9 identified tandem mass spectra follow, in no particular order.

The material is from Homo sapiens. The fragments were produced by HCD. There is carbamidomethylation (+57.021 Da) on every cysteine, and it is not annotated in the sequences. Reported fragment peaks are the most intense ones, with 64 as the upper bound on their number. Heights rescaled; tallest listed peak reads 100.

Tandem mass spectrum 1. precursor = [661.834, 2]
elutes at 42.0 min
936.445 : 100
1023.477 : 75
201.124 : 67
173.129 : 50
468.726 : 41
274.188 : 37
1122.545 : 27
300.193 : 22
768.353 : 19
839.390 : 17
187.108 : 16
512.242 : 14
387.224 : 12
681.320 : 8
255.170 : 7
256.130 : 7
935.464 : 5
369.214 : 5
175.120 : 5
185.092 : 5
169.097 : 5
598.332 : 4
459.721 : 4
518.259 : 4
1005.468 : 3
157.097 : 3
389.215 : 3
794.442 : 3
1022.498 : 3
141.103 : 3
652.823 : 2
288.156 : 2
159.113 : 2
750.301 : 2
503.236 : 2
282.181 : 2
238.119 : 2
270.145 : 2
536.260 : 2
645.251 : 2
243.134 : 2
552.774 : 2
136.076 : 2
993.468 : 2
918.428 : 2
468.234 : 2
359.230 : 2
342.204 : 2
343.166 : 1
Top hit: SLVSPASYEN(+0.98)VR, probability 99%
Ions assigned:
936.445 : 100 [y8]
1023.477 : 75 [y9]
201.124 : 67 [b2]
173.129 : 50 [a2]
468.726 : 41 [y8 2+]
274.188 : 37 [y2]
1122.545 : 27 [y10]
300.193 : 22 [b3]
768.353 : 19 [y6]
839.390 : 17 [y7]
187.108 : 16 [VS internal]
512.242 : 14 [y9 2+]
387.224 : 12 [b4]
681.320 : 8 [y5]
255.170 : 7 [unknown]
256.130 : 7 [SPA internal]
935.464 : 5 [unknown]
369.214 : 5 [b4-H2O]
175.120 : 5 [y1]
185.092 : 5 [SP internal]
169.097 : 5 [PA internal]
598.332 : 4 [unknown]
459.721 : 4 [y8-H2O 2+]
518.259 : 4 [y4]
1005.468 : 3 [y9-H2O]
157.097 : 3 [SP-CO internal]
389.215 : 3 [y3]
794.442 : 3 [unknown]
1022.498 : 3 [unknown]
141.103 : 3 [PA-CO internal]
652.823 : 2 [p-H2O 2+]
288.156 : 2 [unknown]
159.113 : 2 [VS-CO internal]
750.301 : 2 [unknown]
503.236 : 2 [y9-H2O 2+]
282.181 : 2 [b3-H2O]
238.119 : 2 [SPA-H2O internal]
270.145 : 2 [unknown]
536.260 : 2 [unknown]
645.251 : 2 [unknown]
243.134 : 2 [unknown]
552.774 : 2 [y10-H2O 2+]
136.076 : 2 [Y immonium]
993.468 : 2 [unknown]
918.428 : 2 [y8-H2O]
468.234 : 2 [unknown]
359.230 : 2 [a4]
342.204 : 2 [unknown]
343.166 : 1 [unknown]

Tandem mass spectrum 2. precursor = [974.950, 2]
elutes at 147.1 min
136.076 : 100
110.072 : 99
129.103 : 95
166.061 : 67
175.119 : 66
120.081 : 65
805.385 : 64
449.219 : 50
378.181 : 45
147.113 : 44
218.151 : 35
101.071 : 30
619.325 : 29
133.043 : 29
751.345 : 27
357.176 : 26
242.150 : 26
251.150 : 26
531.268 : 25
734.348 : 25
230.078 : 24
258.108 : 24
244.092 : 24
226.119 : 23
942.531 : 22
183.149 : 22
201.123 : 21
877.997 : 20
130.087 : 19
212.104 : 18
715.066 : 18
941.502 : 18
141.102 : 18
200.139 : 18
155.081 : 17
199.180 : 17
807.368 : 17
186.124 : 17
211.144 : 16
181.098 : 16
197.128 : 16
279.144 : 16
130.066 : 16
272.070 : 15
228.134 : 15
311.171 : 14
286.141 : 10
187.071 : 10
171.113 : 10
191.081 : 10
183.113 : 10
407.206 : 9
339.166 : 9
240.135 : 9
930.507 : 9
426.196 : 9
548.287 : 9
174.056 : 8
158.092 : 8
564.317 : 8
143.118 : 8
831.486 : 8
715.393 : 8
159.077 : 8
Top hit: (+42.01)-SCSALLQDNIADAVACAK, probability 90%
Ions assigned:
136.076 : 100 [unknown]
110.072 : 99 [unknown]
129.103 : 95 [y1-H2O]
166.061 : 67 [unknown]
175.119 : 66 [unknown]
120.081 : 65 [unknown]
805.385 : 64 [y8]
449.219 : 50 [y4]
378.181 : 45 [y3]
147.113 : 44 [y1]
218.151 : 35 [y2]
101.071 : 30 [Q immonium]
619.325 : 29 [y6]
133.043 : 29 [C(cam) immonium]
751.345 : 27 [unknown]
357.176 : 26 [LQD internal]
242.150 : 26 [AVA internal]
251.150 : 26 [unknown]
531.268 : 25 [unknown]
734.348 : 25 [y7]
230.078 : 24 [unknown]
258.108 : 24 [ADA internal]
244.092 : 24 [unknown]
226.119 : 23 [unknown]
942.531 : 22 [unknown]
183.149 : 22 [unknown]
201.123 : 21 [y2-NH3]
877.997 : 20 [unknown]
130.087 : 19 [y1-NH3]
212.104 : 18 [unknown]
715.066 : 18 [unknown]
941.502 : 18 [unknown]
141.102 : 18 [unknown]
200.139 : 18 [y2-H2O]
155.081 : 17 [unknown]
199.180 : 17 [unknown]
807.368 : 17 [unknown]
186.124 : 17 [unknown]
211.144 : 16 [unknown]
181.098 : 16 [unknown]
197.128 : 16 [unknown]
279.144 : 16 [unknown]
130.066 : 16 [unknown]
272.070 : 15 [b2-H2O]
228.134 : 15 [unknown]
311.171 : 14 [unknown]
286.141 : 10 [DAV internal]
187.071 : 10 [unknown]
171.113 : 10 [unknown]
191.081 : 10 [unknown]
183.113 : 10 [unknown]
407.206 : 9 [unknown]
339.166 : 9 [unknown]
240.135 : 9 [unknown]
930.507 : 9 [unknown]
426.196 : 9 [unknown]
548.287 : 9 [y5]
174.056 : 8 [unknown]
158.092 : 8 [unknown]
564.317 : 8 [unknown]
143.118 : 8 [unknown]
831.486 : 8 [unknown]
715.393 : 8 [unknown]
159.077 : 8 [unknown]

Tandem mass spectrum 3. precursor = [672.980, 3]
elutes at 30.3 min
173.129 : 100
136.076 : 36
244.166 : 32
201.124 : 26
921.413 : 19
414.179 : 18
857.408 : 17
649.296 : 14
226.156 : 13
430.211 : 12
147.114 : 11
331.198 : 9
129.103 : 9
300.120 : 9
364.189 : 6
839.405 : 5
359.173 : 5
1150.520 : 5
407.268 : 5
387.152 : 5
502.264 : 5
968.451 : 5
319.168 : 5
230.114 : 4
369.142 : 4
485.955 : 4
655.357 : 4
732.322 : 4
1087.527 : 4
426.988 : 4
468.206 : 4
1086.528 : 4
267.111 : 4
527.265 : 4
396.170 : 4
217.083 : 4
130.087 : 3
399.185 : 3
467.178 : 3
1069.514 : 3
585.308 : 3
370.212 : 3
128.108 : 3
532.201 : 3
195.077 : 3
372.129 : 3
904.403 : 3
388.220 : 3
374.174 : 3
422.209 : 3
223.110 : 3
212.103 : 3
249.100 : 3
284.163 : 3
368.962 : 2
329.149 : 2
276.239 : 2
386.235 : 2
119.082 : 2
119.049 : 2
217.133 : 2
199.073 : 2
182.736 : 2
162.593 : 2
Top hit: SLYSTDTVTQGSQM(+15.99)NGSPK, probability 99%
Ions assigned:
173.129 : 100 [a2]
136.076 : 36 [Y immonium]
244.166 : 32 [y2]
201.124 : 26 [b2]
921.413 : 19 [y9]
414.179 : 18 [unknown]
857.408 : 17 [y9-CH4SO]
649.296 : 14 [y6]
226.156 : 13 [y2-H2O]
430.211 : 12 [unknown]
147.114 : 11 [y1]
331.198 : 9 [y3]
129.103 : 9 [y1-H2O]
300.120 : 9 [unknown]
364.189 : 6 [b3]
839.405 : 5 [unknown]
359.173 : 5 [unknown]
1150.520 : 5 [y11]
407.268 : 5 [unknown]
387.152 : 5 [unknown]
502.264 : 5 [y5]
968.451 : 5 [b9]
319.168 : 5 [unknown]
230.114 : 4 [TQ internal]
369.142 : 4 [unknown]
485.955 : 4 [unknown]
655.357 : 4 [unknown]
732.322 : 4 [unknown]
1087.527 : 4 [y11-CH4SO M+1]
426.988 : 4 [unknown]
468.206 : 4 [unknown]
1086.528 : 4 [y11-CH4SO]
267.111 : 4 [unknown]
527.265 : 4 [unknown]
396.170 : 4 [unknown]
217.083 : 4 [TD internal]
130.087 : 3 [y1-NH3]
399.185 : 3 [unknown]
467.178 : 3 [YSTD internal]
1069.514 : 3 [unknown]
585.308 : 3 [unknown]
370.212 : 3 [y4-H2O]
128.108 : 3 [unknown]
532.201 : 3 [unknown]
195.077 : 3 [unknown]
372.129 : 3 [unknown]
904.403 : 3 [unknown]
388.220 : 3 [y4]
374.174 : 3 [unknown]
422.209 : 3 [unknown]
223.110 : 3 [unknown]
212.103 : 3 [TQ-H2O internal]
249.100 : 3 [unknown]
284.163 : 3 [unknown]
368.962 : 2 [unknown]
329.149 : 2 [unknown]
276.239 : 2 [unknown]
386.235 : 2 [unknown]
119.082 : 2 [unknown]
119.049 : 2 [unknown]
217.133 : 2 [unknown]
199.073 : 2 [TD-H2O internal]
182.736 : 2 [unknown]
162.593 : 2 [unknown]

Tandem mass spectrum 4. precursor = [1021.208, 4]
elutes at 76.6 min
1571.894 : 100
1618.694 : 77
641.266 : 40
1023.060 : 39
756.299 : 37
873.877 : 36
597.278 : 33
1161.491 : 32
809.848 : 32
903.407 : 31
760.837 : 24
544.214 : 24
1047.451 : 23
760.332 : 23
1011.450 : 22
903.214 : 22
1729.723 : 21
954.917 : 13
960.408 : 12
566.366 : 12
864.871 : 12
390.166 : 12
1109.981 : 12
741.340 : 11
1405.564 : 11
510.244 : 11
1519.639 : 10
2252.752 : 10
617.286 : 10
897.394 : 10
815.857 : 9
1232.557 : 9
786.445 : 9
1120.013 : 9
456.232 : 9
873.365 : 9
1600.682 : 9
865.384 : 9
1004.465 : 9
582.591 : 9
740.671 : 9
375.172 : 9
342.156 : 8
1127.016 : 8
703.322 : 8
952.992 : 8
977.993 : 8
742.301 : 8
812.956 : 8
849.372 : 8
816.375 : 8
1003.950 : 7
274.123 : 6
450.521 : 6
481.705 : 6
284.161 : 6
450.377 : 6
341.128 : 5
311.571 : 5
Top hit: DPHYQDPHSTAVGNPEYLNTVQPTCVNSTFDSPAHW, probability 90%
Ions assigned:
1571.894 : 100 [unknown]
1618.694 : 77 [y14]
641.266 : 40 [b5]
1023.060 : 39 [unknown]
756.299 : 37 [b6]
873.877 : 36 [y15 2+]
597.278 : 33 [y5]
1161.491 : 32 [y10]
809.848 : 32 [y14 2+]
903.407 : 31 [unknown]
760.837 : 24 [b14 2+ M+1]
544.214 : 24 [HYQD internal]
1047.451 : 23 [y9]
760.332 : 23 [b14 2+]
1011.450 : 22 [b18 2+]
903.214 : 22 [unknown]
1729.723 : 21 [y15-NH3]
954.917 : 13 [b17 2+]
960.408 : 12 [y8]
566.366 : 12 [unknown]
864.871 : 12 [b16-NH3 2+]
390.166 : 12 [PEY internal]
1109.981 : 12 [b20-H2O 2+]
741.340 : 11 [unknown]
1405.564 : 11 [unknown]
510.244 : 11 [y4]
1519.639 : 10 [b14]
2252.752 : 10 [unknown]
617.286 : 10 [unknown]
897.394 : 10 [unknown]
815.857 : 9 [unknown]
1232.557 : 9 [b22 2+]
786.445 : 9 [unknown]
1120.013 : 9 [unknown]
456.232 : 9 [unknown]
873.365 : 9 [b16 2+]
1600.682 : 9 [y14-H2O]
865.384 : 9 [unknown]
1004.465 : 9 [unknown]
582.591 : 9 [b16 3+]
740.671 : 9 [unknown]
375.172 : 9 [unknown]
342.156 : 8 [y2]
1127.016 : 8 [unknown]
703.322 : 8 [unknown]
952.992 : 8 [unknown]
977.993 : 8 [unknown]
742.301 : 8 [unknown]
812.956 : 8 [unknown]
849.372 : 8 [unknown]
816.375 : 8 [unknown]
1003.950 : 7 [unknown]
274.123 : 6 [unknown]
450.521 : 6 [unknown]
481.705 : 6 [unknown]
284.161 : 6 [unknown]
450.377 : 6 [unknown]
341.128 : 5 [unknown]
311.571 : 5 [unknown]

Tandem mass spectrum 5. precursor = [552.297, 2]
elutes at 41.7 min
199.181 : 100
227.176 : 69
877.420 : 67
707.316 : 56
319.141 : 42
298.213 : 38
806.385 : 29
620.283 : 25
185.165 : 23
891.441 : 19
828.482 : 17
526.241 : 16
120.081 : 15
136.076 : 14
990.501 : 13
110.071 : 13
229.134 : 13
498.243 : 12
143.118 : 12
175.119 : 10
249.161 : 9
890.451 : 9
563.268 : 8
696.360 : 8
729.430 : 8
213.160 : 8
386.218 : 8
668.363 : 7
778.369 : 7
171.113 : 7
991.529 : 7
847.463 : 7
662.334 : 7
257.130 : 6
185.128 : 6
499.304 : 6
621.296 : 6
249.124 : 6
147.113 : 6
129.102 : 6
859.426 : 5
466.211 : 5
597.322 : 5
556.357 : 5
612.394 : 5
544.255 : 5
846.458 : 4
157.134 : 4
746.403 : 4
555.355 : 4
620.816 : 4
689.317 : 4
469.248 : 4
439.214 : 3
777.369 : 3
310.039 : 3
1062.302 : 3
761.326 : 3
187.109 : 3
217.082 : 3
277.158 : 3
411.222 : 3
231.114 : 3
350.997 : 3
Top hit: LLAVSGPFHY, probability 99%
Ions assigned:
199.181 : 100 [a2]
227.176 : 69 [b2]
877.420 : 67 [y8]
707.316 : 56 [y6]
319.141 : 42 [y2]
298.213 : 38 [b3]
806.385 : 29 [y7]
620.283 : 25 [y5]
185.165 : 23 [unknown]
891.441 : 19 [unknown]
828.482 : 17 [unknown]
526.241 : 16 [unknown]
120.081 : 15 [F immonium]
136.076 : 14 [Y immonium]
990.501 : 13 [y9]
110.071 : 13 [H immonium]
229.134 : 13 [unknown]
498.243 : 12 [unknown]
143.118 : 12 [AV-CO internal]
175.119 : 10 [unknown]
249.161 : 9 [unknown]
890.451 : 9 [unknown]
563.268 : 8 [y4]
696.360 : 8 [unknown]
729.430 : 8 [unknown]
213.160 : 8 [unknown]
386.218 : 8 [unknown]
668.363 : 7 [unknown]
778.369 : 7 [unknown]
171.113 : 7 [AV internal]
991.529 : 7 [unknown]
847.463 : 7 [unknown]
662.334 : 7 [unknown]
257.130 : 6 [unknown]
185.128 : 6 [LA internal]
499.304 : 6 [unknown]
621.296 : 6 [unknown]
249.124 : 6 [unknown]
147.113 : 6 [unknown]
129.102 : 6 [unknown]
859.426 : 5 [unknown]
466.211 : 5 [y3]
597.322 : 5 [unknown]
556.357 : 5 [unknown]
612.394 : 5 [unknown]
544.255 : 5 [unknown]
846.458 : 4 [unknown]
157.134 : 4 [LA-CO internal]
746.403 : 4 [unknown]
555.355 : 4 [unknown]
620.816 : 4 [unknown]
689.317 : 4 [unknown]
469.248 : 4 [unknown]
439.214 : 3 [y8 2+]
777.369 : 3 [unknown]
310.039 : 3 [unknown]
1062.302 : 3 [unknown]
761.326 : 3 [unknown]
187.109 : 3 [VS internal]
217.082 : 3 [unknown]
277.158 : 3 [unknown]
411.222 : 3 [unknown]
231.114 : 3 [unknown]
350.997 : 3 [unknown]

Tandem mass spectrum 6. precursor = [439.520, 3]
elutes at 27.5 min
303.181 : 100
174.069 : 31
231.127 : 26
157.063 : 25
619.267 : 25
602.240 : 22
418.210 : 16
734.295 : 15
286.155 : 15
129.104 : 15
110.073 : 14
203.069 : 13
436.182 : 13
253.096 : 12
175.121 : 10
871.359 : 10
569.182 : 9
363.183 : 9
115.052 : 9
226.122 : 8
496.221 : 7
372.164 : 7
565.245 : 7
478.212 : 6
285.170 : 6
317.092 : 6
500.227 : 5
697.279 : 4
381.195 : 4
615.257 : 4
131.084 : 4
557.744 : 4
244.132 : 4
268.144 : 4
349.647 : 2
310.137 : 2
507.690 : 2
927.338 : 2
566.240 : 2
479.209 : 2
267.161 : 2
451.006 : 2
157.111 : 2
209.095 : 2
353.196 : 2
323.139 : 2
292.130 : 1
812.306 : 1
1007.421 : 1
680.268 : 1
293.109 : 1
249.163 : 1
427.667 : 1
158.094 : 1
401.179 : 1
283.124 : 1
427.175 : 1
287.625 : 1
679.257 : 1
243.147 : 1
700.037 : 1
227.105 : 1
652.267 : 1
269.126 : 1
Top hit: SDDKHDWEQ(+0.98)R, probability 99%
Ions assigned:
303.181 : 100 [unknown]
174.069 : 31 [unknown]
231.127 : 26 [unknown]
157.063 : 25 [unknown]
619.267 : 25 [y4]
602.240 : 22 [y4-NH3]
418.210 : 16 [unknown]
734.295 : 15 [y5]
286.155 : 15 [unknown]
129.104 : 15 [unknown]
110.073 : 14 [H immonium]
203.069 : 13 [b2]
436.182 : 13 [y6 2+]
253.096 : 12 [unknown]
175.121 : 10 [y1]
871.359 : 10 [y6]
569.182 : 9 [unknown]
363.183 : 9 [unknown]
115.052 : 9 [unknown]
226.122 : 8 [unknown]
496.221 : 7 [unknown]
372.164 : 7 [y8 3+]
565.245 : 7 [b5-H2O]
478.212 : 6 [unknown]
285.170 : 6 [unknown]
317.092 : 6 [unknown]
500.227 : 5 [y7 2+]
697.279 : 4 [unknown]
381.195 : 4 [unknown]
615.257 : 4 [y9 2+]
131.084 : 4 [unknown]
557.744 : 4 [y8 2+]
244.132 : 4 [unknown]
268.144 : 4 [unknown]
349.647 : 2 [b6 2+]
310.137 : 2 [y4 2+]
507.690 : 2 [unknown]
927.338 : 2 [unknown]
566.240 : 2 [unknown]
479.209 : 2 [unknown]
267.161 : 2 [unknown]
451.006 : 2 [unknown]
157.111 : 2 [unknown]
209.095 : 2 [unknown]
353.196 : 2 [unknown]
323.139 : 2 [unknown]
292.130 : 1 [b5 2+]
812.306 : 1 [unknown]
1007.421 : 1 [unknown]
680.268 : 1 [b6-H2O]
293.109 : 1 [unknown]
249.163 : 1 [unknown]
427.667 : 1 [y6-NH3 2+]
158.094 : 1 [y1-NH3]
401.179 : 1 [unknown]
283.124 : 1 [b5-H2O 2+]
427.175 : 1 [y6-H2O 2+]
287.625 : 1 [unknown]
679.257 : 1 [unknown]
243.147 : 1 [unknown]
700.037 : 1 [unknown]
227.105 : 1 [unknown]
652.267 : 1 [unknown]
269.126 : 1 [unknown]

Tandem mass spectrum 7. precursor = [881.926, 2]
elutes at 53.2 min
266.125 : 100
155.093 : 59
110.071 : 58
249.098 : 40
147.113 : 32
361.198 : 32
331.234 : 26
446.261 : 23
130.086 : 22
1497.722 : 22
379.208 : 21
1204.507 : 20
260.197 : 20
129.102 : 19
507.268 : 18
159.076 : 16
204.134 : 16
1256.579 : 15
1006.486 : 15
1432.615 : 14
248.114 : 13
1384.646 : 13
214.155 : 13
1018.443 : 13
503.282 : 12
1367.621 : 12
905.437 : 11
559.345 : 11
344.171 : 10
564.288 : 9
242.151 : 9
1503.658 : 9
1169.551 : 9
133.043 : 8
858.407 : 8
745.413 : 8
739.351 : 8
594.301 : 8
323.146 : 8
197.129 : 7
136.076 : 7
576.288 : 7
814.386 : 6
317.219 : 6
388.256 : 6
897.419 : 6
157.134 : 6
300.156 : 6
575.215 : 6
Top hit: HQIQSYTCEIDALKG, probability 99%
Ions assigned:
266.125 : 100 [b2]
155.093 : 59 [unknown]
110.071 : 58 [H immonium]
249.098 : 40 [b2-NH3]
147.113 : 32 [unknown]
361.198 : 32 [b3-H2O]
331.234 : 26 [unknown]
446.261 : 23 [unknown]
130.086 : 22 [unknown]
1497.722 : 22 [y13]
379.208 : 21 [b3]
1204.507 : 20 [unknown]
260.197 : 20 [unknown]
129.102 : 19 [unknown]
507.268 : 18 [b4]
159.076 : 16 [unknown]
204.134 : 16 [y2]
1256.579 : 15 [y11]
1006.486 : 15 [y9]
1432.615 : 14 [unknown]
248.114 : 13 [b2-H2O]
1384.646 : 13 [y12]
214.155 : 13 [QI-CO internal]
1018.443 : 13 [b8]
503.282 : 12 [y5]
1367.621 : 12 [y12-NH3]
905.437 : 11 [y8]
559.345 : 11 [unknown]
344.171 : 10 [unknown]
564.288 : 9 [unknown]
242.151 : 9 [QI internal]
1503.658 : 9 [unknown]
1169.551 : 9 [y10]
133.043 : 8 [C(cam) immonium]
858.407 : 8 [b7]
745.413 : 8 [y7]
739.351 : 8 [b6-H2O]
594.301 : 8 [b5]
323.146 : 8 [unknown]
197.129 : 7 [unknown]
136.076 : 7 [Y immonium]
576.288 : 7 [b5-H2O]
814.386 : 6 [unknown]
317.219 : 6 [y3]
388.256 : 6 [y4]
897.419 : 6 [unknown]
157.134 : 6 [unknown]
300.156 : 6 [IDA internal]
575.215 : 6 [unknown]

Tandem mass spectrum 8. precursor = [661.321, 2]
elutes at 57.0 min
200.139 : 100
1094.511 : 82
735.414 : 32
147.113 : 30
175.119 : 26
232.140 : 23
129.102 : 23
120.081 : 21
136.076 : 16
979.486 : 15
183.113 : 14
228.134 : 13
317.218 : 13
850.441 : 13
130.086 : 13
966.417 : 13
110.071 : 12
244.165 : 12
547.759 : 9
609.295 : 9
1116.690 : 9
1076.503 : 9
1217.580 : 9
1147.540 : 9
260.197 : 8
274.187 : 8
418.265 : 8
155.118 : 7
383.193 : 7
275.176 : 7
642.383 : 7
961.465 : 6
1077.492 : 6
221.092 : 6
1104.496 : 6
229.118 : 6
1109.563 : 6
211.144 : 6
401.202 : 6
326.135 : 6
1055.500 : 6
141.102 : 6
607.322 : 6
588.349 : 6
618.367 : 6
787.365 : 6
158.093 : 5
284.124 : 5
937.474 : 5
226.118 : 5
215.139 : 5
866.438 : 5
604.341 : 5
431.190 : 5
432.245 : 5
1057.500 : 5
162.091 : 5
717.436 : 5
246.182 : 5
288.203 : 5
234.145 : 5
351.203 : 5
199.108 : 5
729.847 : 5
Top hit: NIDEDFRDGLK, probability 99%
Ions assigned:
200.139 : 100 [a2]
1094.511 : 82 [y9]
735.414 : 32 [y6]
147.113 : 30 [y1]
175.119 : 26 [unknown]
232.140 : 23 [unknown]
129.102 : 23 [y1-H2O]
120.081 : 21 [F immonium]
136.076 : 16 [unknown]
979.486 : 15 [y8]
183.113 : 14 [unknown]
228.134 : 13 [b2]
317.218 : 13 [y3]
850.441 : 13 [y7]
130.086 : 13 [y1-NH3]
966.417 : 13 [unknown]
110.071 : 12 [unknown]
244.165 : 12 [unknown]
547.759 : 9 [y9 2+]
609.295 : 9 [unknown]
1116.690 : 9 [unknown]
1076.503 : 9 [y9-H2O]
1217.580 : 9 [unknown]
1147.540 : 9 [unknown]
260.197 : 8 [y2]
274.187 : 8 [unknown]
418.265 : 8 [unknown]
155.118 : 7 [unknown]
383.193 : 7 [unknown]
275.176 : 7 [unknown]
642.383 : 7 [unknown]
961.465 : 6 [y8-H2O]
1077.492 : 6 [y9-NH3]
221.092 : 6 [unknown]
1104.496 : 6 [unknown]
229.118 : 6 [ID internal]
1109.563 : 6 [unknown]
211.144 : 6 [unknown]
401.202 : 6 [unknown]
326.135 : 6 [b3-NH3]
1055.500 : 6 [unknown]
141.102 : 6 [unknown]
607.322 : 6 [unknown]
588.349 : 6 [y5]
618.367 : 6 [unknown]
787.365 : 6 [unknown]
158.093 : 5 [unknown]
284.124 : 5 [unknown]
937.474 : 5 [unknown]
226.118 : 5 [unknown]
215.139 : 5 [unknown]
866.438 : 5 [unknown]
604.341 : 5 [unknown]
431.190 : 5 [unknown]
432.245 : 5 [y4]
1057.500 : 5 [unknown]
162.091 : 5 [unknown]
717.436 : 5 [unknown]
246.182 : 5 [unknown]
288.203 : 5 [unknown]
234.145 : 5 [unknown]
351.203 : 5 [unknown]
199.108 : 5 [unknown]
729.847 : 5 [unknown]

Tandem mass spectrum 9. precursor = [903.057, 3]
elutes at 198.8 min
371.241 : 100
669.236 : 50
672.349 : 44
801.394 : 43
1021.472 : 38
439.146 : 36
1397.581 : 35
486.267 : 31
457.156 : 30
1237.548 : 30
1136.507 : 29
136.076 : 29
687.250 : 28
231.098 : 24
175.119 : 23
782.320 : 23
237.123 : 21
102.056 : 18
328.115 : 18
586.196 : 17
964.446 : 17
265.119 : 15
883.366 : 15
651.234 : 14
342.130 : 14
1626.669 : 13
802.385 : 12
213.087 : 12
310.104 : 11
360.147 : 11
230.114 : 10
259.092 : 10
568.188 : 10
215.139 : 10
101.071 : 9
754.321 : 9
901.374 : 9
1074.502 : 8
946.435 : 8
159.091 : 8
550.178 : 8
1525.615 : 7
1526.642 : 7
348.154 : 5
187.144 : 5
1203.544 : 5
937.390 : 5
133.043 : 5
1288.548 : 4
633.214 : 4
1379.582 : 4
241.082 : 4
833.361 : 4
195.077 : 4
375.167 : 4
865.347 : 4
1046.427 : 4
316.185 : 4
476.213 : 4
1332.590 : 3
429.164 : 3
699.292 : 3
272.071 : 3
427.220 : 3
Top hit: QDTEETITYTQCTDGYEWDPVR, probability 98%
Ions assigned:
371.241 : 100 [y3]
669.236 : 50 [unknown]
672.349 : 44 [y5]
801.394 : 43 [y6]
1021.472 : 38 [y8]
439.146 : 36 [unknown]
1397.581 : 35 [y11]
486.267 : 31 [y4]
457.156 : 30 [b4-NH3]
1237.548 : 30 [y10]
1136.507 : 29 [y9]
136.076 : 29 [Y immonium]
687.250 : 28 [b6-NH3]
231.098 : 24 [TE internal]
175.119 : 23 [y1]
782.320 : 23 [unknown]
237.123 : 21 [TY-CO internal]
102.056 : 18 [E immonium]
328.115 : 18 [b3-NH3]
586.196 : 17 [b5-NH3]
964.446 : 17 [y7]
265.119 : 15 [TY internal]
883.366 : 15 [unknown]
651.234 : 14 [unknown]
342.130 : 14 [unknown]
1626.669 : 13 [y13]
802.385 : 12 [unknown]
213.087 : 12 [DP internal]
310.104 : 11 [unknown]
360.147 : 11 [unknown]
230.114 : 10 [TQ internal]
259.092 : 10 [EE internal]
568.188 : 10 [unknown]
215.139 : 10 [TI internal]
101.071 : 9 [a1]
754.321 : 9 [y12-H2O 2+]
901.374 : 9 [b8-NH3]
1074.502 : 8 [unknown]
946.435 : 8 [y7-H2O]
159.091 : 8 [W immonium]
550.178 : 8 [unknown]
1525.615 : 7 [unknown]
1526.642 : 7 [unknown]
348.154 : 5 [unknown]
187.144 : 5 [TI-CO internal]
1203.544 : 5 [unknown]
937.390 : 5 [y15-NH3 2+]
133.043 : 5 [C(cam) immonium]
1288.548 : 4 [unknown]
633.214 : 4 [unknown]
1379.582 : 4 [y11-H2O]
241.082 : 4 [EE-H2O internal]
833.361 : 4 [unknown]
195.077 : 4 [unknown]
375.167 : 4 [unknown]
865.347 : 4 [unknown]
1046.427 : 4 [unknown]
316.185 : 4 [TIT internal]
476.213 : 4 [unknown]
1332.590 : 3 [unknown]
429.164 : 3 [unknown]
699.292 : 3 [y11 2+]
272.071 : 3 [unknown]
427.220 : 3 [unknown]